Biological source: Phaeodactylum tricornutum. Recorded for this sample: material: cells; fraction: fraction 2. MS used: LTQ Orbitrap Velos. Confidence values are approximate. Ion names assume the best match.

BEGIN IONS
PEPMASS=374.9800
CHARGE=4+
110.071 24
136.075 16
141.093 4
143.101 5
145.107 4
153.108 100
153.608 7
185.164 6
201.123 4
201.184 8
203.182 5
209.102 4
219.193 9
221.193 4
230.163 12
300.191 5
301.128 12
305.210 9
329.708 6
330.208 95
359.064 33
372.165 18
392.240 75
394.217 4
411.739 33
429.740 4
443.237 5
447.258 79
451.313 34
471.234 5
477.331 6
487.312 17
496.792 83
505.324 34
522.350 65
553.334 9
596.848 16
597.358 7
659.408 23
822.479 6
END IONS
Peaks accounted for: 451.313 y1, 522.350 y2, 659.408 y3, 330.208 y3²⁺, 822.479 y4, 411.739 y4²⁺, 447.258 y5²⁺, 496.792 y6²⁺, 553.334 y7²⁺, 392.240 b1, 505.324 b2, 487.312 b2-H2O, 477.331 a2, 209.102 HA internal, 301.128 YH internal, 372.165 AYH internal, 471.234 VAYH internal, 110.071 imm(H), 136.075 imm(Y), 305.210 intact tag
Top candidate: [iTRAQ8plex]-SIVAYHAK[iTRAQ8plex] - very high, 99%
Chemical formula: C55[13C]14H113N17[15N]2O17
Theoretical neutral mass: 1495.8972 Da
Share of listed intensity explained: 72%
Bond coverage: 7 of 7
Measured neutral mass: 1495.891 Da
Residues the ladder does not order: none